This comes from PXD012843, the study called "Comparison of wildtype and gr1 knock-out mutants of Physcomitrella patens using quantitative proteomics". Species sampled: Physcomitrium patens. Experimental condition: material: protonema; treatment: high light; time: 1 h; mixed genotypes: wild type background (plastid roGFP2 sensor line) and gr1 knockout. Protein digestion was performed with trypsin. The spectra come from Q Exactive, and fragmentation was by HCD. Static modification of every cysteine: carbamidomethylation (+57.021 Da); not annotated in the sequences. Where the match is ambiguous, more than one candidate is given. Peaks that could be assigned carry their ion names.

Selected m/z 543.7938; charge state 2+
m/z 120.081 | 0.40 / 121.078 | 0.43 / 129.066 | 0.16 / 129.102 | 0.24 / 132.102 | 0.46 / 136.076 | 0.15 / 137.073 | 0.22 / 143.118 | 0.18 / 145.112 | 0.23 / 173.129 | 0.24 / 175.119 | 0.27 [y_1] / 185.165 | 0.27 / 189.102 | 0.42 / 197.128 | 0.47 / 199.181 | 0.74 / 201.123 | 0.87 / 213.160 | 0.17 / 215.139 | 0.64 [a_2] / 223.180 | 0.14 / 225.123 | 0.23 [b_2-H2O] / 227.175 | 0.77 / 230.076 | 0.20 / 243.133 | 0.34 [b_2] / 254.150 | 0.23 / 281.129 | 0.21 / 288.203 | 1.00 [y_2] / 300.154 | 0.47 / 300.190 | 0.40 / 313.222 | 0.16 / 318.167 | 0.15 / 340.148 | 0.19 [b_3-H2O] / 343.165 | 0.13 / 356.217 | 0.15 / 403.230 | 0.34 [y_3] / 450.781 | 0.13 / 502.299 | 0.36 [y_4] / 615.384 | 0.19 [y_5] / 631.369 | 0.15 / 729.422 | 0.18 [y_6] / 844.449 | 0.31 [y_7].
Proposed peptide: ELDNIVDLR
Reliability: 99%
Modifications: none; Bonds covered: 7 of 8; Protein: Plastid lipid-associated protein/fibrillin conserved domain-containing protein (LOC112288559, A0A2K1JV15); Residues whose order the peaks leave open: E1-L2